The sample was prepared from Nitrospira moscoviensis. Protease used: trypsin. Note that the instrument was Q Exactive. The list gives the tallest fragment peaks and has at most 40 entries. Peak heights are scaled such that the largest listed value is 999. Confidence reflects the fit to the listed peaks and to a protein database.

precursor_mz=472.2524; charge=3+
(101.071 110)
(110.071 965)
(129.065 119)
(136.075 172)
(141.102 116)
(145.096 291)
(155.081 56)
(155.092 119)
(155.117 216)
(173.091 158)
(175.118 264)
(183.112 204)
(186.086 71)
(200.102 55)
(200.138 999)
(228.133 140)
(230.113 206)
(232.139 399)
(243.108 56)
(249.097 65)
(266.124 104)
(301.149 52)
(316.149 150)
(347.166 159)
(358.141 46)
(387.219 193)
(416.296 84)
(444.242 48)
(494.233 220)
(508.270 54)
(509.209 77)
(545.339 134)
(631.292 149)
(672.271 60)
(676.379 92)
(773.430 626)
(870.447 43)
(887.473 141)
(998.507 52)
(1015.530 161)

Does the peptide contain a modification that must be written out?
Nope.

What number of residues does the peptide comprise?
Peptide length = 13 residues.

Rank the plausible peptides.
1. NITAGANPMEIKR: 99%

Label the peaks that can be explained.
175.118 (y1), 416.296 (y3), 545.339 (y4), 676.379 (y5), 773.430 (y6), 387.219 (y6++), 887.473 (y7), 444.242 (y7++), 1015.530 (y9), 508.270 (y9++), 228.133 (b2), 870.447 (y7-NH3), 998.507 (y9-NH3), 200.138 (a2), 101.071 (int(AG-CO)), 129.065 (int(AG)), 145.096 (int(TA-CO)), 155.081 (int(TA-H2O)), 173.091 (int(TA)), 186.086 (int(AN)), 200.102 (int(AGA)), 230.113 (int(TAG)), 243.108 (int(GAN)), 301.149 (int(TAGA)), 358.141 (int(PME))

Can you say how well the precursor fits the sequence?
The theoretical m/z is 472.2539, which gives an error of -3.1 ppm.

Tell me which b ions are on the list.
b2.